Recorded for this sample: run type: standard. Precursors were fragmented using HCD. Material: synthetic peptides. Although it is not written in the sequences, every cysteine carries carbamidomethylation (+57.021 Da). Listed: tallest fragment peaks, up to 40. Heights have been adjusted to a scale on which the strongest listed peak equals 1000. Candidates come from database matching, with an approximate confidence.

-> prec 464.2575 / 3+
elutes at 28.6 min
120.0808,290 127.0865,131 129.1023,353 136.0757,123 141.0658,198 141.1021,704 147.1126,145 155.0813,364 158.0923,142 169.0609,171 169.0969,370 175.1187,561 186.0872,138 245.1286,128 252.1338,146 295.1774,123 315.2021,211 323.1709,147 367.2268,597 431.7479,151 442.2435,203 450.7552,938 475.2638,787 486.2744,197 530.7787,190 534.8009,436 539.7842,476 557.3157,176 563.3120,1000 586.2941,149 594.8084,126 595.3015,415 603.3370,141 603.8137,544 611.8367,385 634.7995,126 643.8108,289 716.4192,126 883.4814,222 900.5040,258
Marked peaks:
563.3120 y10(2+)
450.7552 y7(2+)
141.1021 a2
175.1187 y1
534.8009 y9(2+)
611.8367 y11(2+)
169.0969 b2
155.0813 int. PG
120.0808 imm(F)
900.5040 y7
883.4814 y7-NH3
486.2744 y8(2+)
557.3157 y4
323.1709 b4
252.1338 int. PGP
158.0923 y1-NH3
127.0865 int. PG-CO
245.1286 int. PF
295.1774 a4
Likeliest peptide: PAPGPAPFVPRER - 99%
PTMs: none
Calculated mass: 1389.7517 Da
Share of listed intensity explained: 54%
Backbone bonds with an ion: 7 of 12
Precursor neutral mass: 1389.751 Da